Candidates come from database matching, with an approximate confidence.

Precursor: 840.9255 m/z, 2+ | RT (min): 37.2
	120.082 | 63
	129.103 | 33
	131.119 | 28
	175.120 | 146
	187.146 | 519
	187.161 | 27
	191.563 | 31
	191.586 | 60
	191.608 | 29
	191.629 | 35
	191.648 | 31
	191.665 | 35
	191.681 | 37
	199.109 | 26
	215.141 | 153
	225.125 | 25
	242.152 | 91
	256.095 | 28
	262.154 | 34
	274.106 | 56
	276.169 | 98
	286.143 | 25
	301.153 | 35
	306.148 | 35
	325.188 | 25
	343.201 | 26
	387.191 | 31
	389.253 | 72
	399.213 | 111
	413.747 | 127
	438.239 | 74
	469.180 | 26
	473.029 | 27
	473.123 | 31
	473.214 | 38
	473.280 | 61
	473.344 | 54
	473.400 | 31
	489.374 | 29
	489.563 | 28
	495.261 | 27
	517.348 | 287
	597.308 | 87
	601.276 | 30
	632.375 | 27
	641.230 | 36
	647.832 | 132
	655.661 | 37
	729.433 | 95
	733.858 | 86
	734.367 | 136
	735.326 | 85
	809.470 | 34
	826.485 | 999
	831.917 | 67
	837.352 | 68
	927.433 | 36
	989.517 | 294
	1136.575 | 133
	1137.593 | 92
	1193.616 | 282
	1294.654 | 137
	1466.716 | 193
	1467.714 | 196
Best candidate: TLGDTGFM(+31.99)PPDKITR
Chance of being right: 90%
Mods: dioxidation on M8 | Formula: C72H117N19O25S | Calculated monoisotopic mass: 1679.8189 Da | Precursor error: +10.5 ppm | Intensity explained: 77% | Bond coverage: 12 of 14 | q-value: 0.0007 | From protein: Serine/threonine-protein phosphatase PGAM5, mitochondrial (PGAM5, Q96HS1) | Residues the ladder does not order: T1-L2, G3-D4
Fragment matches:
- imm. F, 120.082
- y1, 175.120
- a2, 187.146
- b2, 215.141
- int(GDT-18), 256.095
- int(GDT), 274.106
- y2, 276.169
- int(LGD), 286.143
- int(TGF), 306.148
- b4, 387.191
- y3, 389.253
- y7^2+, 413.747
- int(PPDK), 438.239
- int(TGFM(+31.99)), 469.180
- y8^2+, 495.261
- y4, 517.348
- y10^2+, 597.308
- y5, 632.375
- y11^2+, 647.832
- y6, 729.433
- y13^2+, 733.858
- y13^2+ M+1, 734.367
- y7, 826.485
- p-18^2+, 831.917
- b8-18, 837.352
- y8, 989.517
- y9, 1136.575
- y10, 1193.616
- y11, 1294.654
- y13, 1466.716
- y13 M+1, 1467.714

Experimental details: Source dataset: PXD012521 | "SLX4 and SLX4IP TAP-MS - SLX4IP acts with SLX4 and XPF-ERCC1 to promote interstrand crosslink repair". The analysed material came from Homo sapiens. Conditions of this sample: strain: HEK293T; material: cells; treatment: untreated; extract: tandem affinity purification (streptavidin and S-protein beads). Digestion of the proteins employed trypsin. Acquired on Q Exactive with HCD.